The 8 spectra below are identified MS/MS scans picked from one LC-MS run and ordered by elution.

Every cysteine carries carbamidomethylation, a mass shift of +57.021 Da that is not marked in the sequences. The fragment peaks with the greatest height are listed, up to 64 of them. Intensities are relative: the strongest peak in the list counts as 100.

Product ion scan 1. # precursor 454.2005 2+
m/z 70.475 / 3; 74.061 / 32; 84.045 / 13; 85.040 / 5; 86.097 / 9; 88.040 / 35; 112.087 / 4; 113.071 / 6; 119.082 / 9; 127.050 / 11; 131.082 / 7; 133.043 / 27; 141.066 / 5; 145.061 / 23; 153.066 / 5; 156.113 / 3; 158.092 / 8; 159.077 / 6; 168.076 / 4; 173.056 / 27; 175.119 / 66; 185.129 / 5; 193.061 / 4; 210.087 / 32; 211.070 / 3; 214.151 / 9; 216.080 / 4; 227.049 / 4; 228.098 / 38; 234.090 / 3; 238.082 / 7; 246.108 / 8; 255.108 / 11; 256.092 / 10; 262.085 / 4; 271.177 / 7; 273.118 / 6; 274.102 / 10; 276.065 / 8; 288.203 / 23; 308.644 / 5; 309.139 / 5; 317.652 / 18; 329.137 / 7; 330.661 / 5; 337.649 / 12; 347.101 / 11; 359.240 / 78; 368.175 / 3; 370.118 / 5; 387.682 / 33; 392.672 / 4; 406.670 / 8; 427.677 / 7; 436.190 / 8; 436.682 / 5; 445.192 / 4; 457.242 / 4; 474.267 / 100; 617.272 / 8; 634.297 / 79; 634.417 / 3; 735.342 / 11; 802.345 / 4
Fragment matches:
  74.06 T immonium
  86.10 L/I immonium
  88.04 a1
  112.09 R-17 immonium
  131.08 internal GT-28
  133.04 C(cam) immonium
  141.07 internal GT-18
  145.06 a2
  158.09 y1-17
  159.08 internal GT
  173.06 b2
  175.12 y1
  185.13 internal AL
  234.09 internal TC-28
  246.11 a3
  256.09 b3-18
  262.09 internal TC
  271.18 y2-17
  274.10 b3
  276.07 internal CD
  288.20 y2
  308.64 y5-18^2+
  309.14 y5-17^2+
  317.65 y5^2+
  347.10 internal CDA
  359.24 y3
  368.18 y6^2+
  387.68 y7-18^2+
  445.19 p-18^2+
  457.24 y4-17
  474.27 y4
  617.27 y5-17
  634.30 y5
  735.34 y6
Sequences that fit:
1. DGTCDALR (0.99)
Explained intensity: 74% | Cleavages seen: 6 of 7 | Measured neutral mass: 906.386 Da | Order not fixed by the main ion series: D1-G2

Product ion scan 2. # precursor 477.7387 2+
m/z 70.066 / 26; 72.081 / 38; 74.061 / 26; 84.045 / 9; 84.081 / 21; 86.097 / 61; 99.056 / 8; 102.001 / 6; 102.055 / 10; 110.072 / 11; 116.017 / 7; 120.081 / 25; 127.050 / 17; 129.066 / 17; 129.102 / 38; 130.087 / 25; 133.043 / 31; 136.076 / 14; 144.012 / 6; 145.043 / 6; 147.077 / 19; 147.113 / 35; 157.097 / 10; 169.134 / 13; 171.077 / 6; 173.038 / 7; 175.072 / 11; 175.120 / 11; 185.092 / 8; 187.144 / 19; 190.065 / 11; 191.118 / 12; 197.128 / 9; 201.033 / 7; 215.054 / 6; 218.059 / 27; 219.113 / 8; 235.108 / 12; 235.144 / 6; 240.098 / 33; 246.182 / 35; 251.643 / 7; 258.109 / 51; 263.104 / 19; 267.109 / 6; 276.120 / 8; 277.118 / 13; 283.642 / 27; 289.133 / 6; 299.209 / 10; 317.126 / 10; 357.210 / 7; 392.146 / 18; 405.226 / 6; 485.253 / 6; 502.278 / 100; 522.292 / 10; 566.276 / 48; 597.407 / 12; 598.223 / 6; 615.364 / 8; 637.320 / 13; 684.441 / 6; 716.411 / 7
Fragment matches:
  70.07 P immonium
  74.06 T immonium
  86.10 L/I immonium
  120.08 F immonium
  147.08 a2
  175.07 b2
  175.12 y1
  251.64 y4-64^2+
  258.11 b3-18
  276.12 b3
  283.64 y4^2+
  405.23 y3-64
  502.28 y4-64
  566.28 y4
  615.36 y5-64
  716.41 y6-64
Sequences that fit:
1. SSTLPFM(+15.99)R (0.90)
Explained intensity: 40% | Cleavages seen: 4 of 7 | Measured neutral mass: 953.463 Da | Order not fixed by the main ion series: P5-M7

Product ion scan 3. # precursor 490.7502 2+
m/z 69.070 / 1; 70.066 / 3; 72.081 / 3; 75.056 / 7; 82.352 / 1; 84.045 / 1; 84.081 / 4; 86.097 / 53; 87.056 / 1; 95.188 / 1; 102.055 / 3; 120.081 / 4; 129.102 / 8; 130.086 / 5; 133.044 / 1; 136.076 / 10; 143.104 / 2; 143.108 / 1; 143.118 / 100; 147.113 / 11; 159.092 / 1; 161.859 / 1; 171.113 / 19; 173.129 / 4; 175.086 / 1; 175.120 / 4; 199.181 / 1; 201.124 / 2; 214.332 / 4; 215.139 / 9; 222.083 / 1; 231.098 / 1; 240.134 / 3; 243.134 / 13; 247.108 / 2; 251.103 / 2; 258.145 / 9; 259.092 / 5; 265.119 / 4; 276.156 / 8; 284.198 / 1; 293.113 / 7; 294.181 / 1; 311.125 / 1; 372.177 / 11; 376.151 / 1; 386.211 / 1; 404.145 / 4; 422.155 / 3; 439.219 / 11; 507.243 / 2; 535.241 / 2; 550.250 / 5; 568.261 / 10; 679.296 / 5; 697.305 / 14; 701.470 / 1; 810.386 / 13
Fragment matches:
  84.05 E-18 immonium
  84.08 K-17 immonium
  86.10 L/I immonium
  102.06 E immonium
  129.10 y1-18
  130.09 y1-17
  136.08 Y immonium
  143.12 a2
  147.11 y1
  171.11 b2
  215.14 internal LE-28
  231.10 internal EE-28
  243.13 internal LE
  258.15 y2-18
  259.09 internal EE
  265.12 internal EY-28
  276.16 y2
  284.20 b3
  293.11 internal EY
  372.18 internal LEE
  404.15 internal EEY-18
  422.16 internal EEY
  439.22 y3
  535.24 internal LEEY
  550.25 y4-18
  568.26 y4
  679.30 y5-18
  697.31 y5
  810.39 y6
Sequences that fit:
1. GILEEYEK (0.99)
Explained intensity: 86% | Cleavages seen: 6 of 7 | Measured neutral mass: 979.486 Da | Order not fixed by the main ion series: G1-I2

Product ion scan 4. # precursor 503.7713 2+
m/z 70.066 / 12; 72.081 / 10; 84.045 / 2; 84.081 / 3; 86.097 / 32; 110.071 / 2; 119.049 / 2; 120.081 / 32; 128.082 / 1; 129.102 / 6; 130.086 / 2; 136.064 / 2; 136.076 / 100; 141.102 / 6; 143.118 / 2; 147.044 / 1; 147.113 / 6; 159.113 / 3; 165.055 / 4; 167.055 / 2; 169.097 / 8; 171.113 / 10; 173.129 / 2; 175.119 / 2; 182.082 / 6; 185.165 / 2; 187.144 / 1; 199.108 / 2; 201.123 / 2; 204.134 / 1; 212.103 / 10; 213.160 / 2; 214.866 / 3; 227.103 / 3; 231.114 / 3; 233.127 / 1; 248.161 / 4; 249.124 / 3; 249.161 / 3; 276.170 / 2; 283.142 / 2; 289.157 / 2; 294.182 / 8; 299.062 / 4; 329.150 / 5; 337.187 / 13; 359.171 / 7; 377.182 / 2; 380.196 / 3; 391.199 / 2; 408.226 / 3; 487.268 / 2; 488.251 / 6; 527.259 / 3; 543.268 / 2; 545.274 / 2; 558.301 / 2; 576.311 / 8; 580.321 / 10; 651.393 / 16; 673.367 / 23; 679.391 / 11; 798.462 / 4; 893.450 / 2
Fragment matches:
  70.07 P immonium
  84.08 K-17 immonium
  86.10 L/I immonium
  120.08 F immonium
  129.10 y1-18
  130.09 y1-17
  136.08 Y immonium
  141.10 internal PA-28
  143.12 a2
  147.11 y1
  169.10 internal PA
  171.11 b2
  212.10 internal PN
  276.17 y2-18
  283.14 internal APN
  294.18 y2
  337.19 y6^2+
  359.17 internal PNF
  391.20 y3-17
  408.23 y3
  487.27 y4-18
  488.25 y4-17
  527.26 internal PAPNF
  576.31 y5
  673.37 y6
  893.45 y8
Sequences that fit:
1. IGYPAPNFK (0.99)
Explained intensity: 70% | Cleavages seen: 7 of 8 | Measured neutral mass: 1005.528 Da | Order not fixed by the main ion series: A5-P6

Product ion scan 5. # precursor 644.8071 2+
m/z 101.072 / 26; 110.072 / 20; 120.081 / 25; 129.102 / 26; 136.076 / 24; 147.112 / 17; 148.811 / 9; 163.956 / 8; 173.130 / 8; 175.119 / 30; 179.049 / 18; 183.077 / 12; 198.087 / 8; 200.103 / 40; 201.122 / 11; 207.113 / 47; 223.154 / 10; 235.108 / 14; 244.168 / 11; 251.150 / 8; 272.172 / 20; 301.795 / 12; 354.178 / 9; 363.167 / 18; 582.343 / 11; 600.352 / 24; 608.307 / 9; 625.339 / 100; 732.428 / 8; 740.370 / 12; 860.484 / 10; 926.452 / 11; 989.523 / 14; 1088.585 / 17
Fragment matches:
  101.07 Q immonium
  120.08 F immonium
  175.12 y1
  207.11 a2
  235.11 b2
  272.17 y2
  354.18 internal PQQ
  363.17 b3
  625.34 y5
  740.37 y6
  926.45 y7
Sequences that fit:
1. SFQWDPQQPR (0.99)
Explained intensity: 48% | Cleavages seen: 6 of 9 | Measured neutral mass: 1287.600 Da | Order not fixed by the main ion series: S1-F2, P6-Q8

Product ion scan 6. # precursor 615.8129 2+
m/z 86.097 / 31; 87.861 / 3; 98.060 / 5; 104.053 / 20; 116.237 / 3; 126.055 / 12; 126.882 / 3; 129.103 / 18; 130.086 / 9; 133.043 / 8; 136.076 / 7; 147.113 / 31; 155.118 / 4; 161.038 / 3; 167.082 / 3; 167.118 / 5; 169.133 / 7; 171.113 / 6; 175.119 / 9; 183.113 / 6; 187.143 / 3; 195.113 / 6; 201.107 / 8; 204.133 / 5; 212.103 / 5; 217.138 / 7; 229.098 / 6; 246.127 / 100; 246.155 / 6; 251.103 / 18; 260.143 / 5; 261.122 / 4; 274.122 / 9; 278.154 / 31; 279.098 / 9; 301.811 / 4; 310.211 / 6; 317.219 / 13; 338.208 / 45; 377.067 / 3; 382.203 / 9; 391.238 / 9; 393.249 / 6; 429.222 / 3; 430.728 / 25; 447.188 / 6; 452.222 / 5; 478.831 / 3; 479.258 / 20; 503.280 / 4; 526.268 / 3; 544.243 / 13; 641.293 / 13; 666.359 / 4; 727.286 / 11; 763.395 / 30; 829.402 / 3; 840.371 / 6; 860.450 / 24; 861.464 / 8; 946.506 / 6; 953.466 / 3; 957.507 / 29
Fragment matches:
  86.10 L/I immonium
  129.10 y1-18
  130.09 y1-17
  133.04 a1
  136.08 Y immonium
  147.11 y1
  167.12 internal PP-28
  171.11 internal LG
  195.11 internal PP
  204.13 y2
  246.13 a2
  261.12 internal PY
  274.12 b2
  317.22 y3
  382.20 y7^2+
  430.73 y8^2+
  447.19 internal PYAD
  479.26 y9^2+
  503.28 y5
  526.27 internal PPPYA
  544.24 internal PPYAD
  641.29 internal PPPYAD
  763.40 y7
  860.45 y8
  957.51 y9
Sequences that fit:
1. CIPPPYADLGK (0.99)
Explained intensity: 59% | Cleavages seen: 7 of 10 | Measured neutral mass: 1229.611 Da | Order not fixed by the main ion series: C1-I2, P5-Y6, A7-D8

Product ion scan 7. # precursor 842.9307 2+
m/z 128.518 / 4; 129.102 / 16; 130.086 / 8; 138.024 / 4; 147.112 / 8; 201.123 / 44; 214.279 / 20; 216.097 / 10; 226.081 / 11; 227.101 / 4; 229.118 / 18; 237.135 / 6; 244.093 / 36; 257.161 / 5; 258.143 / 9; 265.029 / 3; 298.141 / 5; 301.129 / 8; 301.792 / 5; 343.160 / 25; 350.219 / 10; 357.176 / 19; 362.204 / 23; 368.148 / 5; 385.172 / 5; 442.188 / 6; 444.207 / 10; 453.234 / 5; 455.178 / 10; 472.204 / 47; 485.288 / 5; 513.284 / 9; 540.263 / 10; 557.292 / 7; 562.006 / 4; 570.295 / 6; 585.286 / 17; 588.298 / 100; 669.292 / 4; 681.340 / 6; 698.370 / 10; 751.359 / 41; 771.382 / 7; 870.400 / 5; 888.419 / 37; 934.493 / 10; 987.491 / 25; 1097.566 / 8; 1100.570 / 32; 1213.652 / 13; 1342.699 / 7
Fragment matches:
  129.10 y1-18
  130.09 y1-17
  147.11 y1
  201.12 a2
  216.10 internal SQ
  226.08 internal NE-18
  227.10 internal PE
  229.12 b2
  237.14 internal VH
  244.09 internal NE
  257.16 y2-18
  258.14 y2-17
  301.13 internal HY
  343.16 b3
  350.22 internal LVH
  357.18 internal LNE
  362.20 y3
  444.21 a4
  455.18 b4-17
  472.20 b4
  513.28 internal LVHY
  557.29 a5
  585.29 b5
  588.30 y5
  681.34 b6-17
  698.37 b6
  751.36 y6
  888.42 y7
  934.49 b8
  987.49 y8
  1097.57 b9
  1100.57 y9
  1213.65 y10
  1342.70 y11
Sequences that fit:
1. DLNEILVHYPESQK (0.99)
Explained intensity: 86% | Cleavages seen: 10 of 13 | Measured neutral mass: 1683.847 Da | Order not fixed by the main ion series: D1-L2, P10-E11, S12-Q13

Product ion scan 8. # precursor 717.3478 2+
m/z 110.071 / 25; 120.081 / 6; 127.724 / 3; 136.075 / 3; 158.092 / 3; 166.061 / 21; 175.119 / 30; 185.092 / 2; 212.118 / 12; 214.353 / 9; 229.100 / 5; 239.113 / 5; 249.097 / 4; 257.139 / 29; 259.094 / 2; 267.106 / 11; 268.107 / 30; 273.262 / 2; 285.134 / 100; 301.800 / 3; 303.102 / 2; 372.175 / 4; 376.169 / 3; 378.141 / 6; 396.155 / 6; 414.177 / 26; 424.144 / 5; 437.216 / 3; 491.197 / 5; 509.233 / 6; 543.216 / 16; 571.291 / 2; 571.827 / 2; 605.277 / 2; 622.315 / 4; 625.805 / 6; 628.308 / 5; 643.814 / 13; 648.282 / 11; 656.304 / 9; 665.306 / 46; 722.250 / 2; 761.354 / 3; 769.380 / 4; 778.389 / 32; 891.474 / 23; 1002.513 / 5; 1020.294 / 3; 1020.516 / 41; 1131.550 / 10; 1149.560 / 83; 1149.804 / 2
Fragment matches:
  110.07 H immonium
  120.08 F immonium
  158.09 y1-17
  175.12 y1
  229.10 internal PM
  239.11 internal HE-28
  249.10 internal HE-18
  257.14 a2
  259.09 internal EE
  267.11 internal HE
  285.13 b2
  372.18 internal EEI
  376.17 internal PMF
  414.18 b3
  437.22 y3
  491.20 internal PMFD
  509.23 internal HEEI
  543.22 b4
  628.31 a5
  643.81 y10^2+
  648.28 y5-17
  656.30 b5
  665.31 y5
  769.38 b6
  778.39 y6
  891.47 y7
  1002.51 y8-18
  1020.52 y8
  1131.55 y9-18
  1149.56 y9
Sequences that fit:
1. FHEEILPMFDR (0.99)
Explained intensity: 81% | Cleavages seen: 8 of 10 | Measured neutral mass: 1432.681 Da | Order not fixed by the main ion series: P7-M8, F9-D10

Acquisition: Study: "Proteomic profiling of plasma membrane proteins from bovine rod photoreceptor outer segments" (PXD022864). Organisms in this study: Bos taurus and Mus musculus. Experimental condition: material: retina serial section; section number: 2. Peptides were generated by digestion with trypsin. The fragmentation method was HCD, and the measurements were made on Q Exactive HF.